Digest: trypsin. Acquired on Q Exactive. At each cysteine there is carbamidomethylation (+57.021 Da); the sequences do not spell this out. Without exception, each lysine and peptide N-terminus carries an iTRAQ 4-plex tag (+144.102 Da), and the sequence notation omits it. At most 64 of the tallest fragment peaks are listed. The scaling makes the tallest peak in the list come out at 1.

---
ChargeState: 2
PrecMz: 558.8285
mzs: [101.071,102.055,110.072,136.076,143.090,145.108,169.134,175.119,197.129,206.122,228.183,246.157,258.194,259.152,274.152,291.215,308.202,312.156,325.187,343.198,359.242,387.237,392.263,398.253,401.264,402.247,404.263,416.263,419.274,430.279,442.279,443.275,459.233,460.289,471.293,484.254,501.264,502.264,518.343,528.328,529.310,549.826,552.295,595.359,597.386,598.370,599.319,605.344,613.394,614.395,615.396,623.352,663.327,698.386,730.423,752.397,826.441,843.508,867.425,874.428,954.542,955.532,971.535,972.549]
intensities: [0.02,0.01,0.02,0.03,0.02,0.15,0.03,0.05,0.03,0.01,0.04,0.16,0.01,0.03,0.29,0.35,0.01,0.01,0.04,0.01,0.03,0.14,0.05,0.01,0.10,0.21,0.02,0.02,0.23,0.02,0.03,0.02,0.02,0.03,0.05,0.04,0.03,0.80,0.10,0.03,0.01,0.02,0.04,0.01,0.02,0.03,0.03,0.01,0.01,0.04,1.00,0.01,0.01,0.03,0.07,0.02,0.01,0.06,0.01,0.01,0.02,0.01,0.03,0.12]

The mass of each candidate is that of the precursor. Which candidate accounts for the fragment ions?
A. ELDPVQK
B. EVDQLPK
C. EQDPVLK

Answer: A

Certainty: 0.99
Fragment assignments:
m/z 101.071: Q immonium
m/z 102.055: E immonium
m/z 145.108: cleaved tag
m/z 169.134: PV-CO internal
m/z 197.129: PV internal
m/z 246.157: a1+
m/z 274.152: b1+
m/z 291.215: y1+
m/z 308.202: y4++
m/z 312.156: DPV internal
m/z 325.187: PVQ internal
m/z 359.242: a2+
m/z 387.237: b2+
m/z 401.264: y2-H2O+
m/z 402.247: y2-NH3+
m/z 419.274: y2+
m/z 484.254: b3-H2O+
m/z 502.264: b3+
m/z 518.343: y3+
m/z 549.826: p-H2O++
m/z 597.386: y4-H2O+
m/z 598.370: y4-NH3+
m/z 599.319: b4+
m/z 615.396: y4+
m/z 698.386: b5+
m/z 730.423: y5+
m/z 826.441: b6+
m/z 843.508: y6+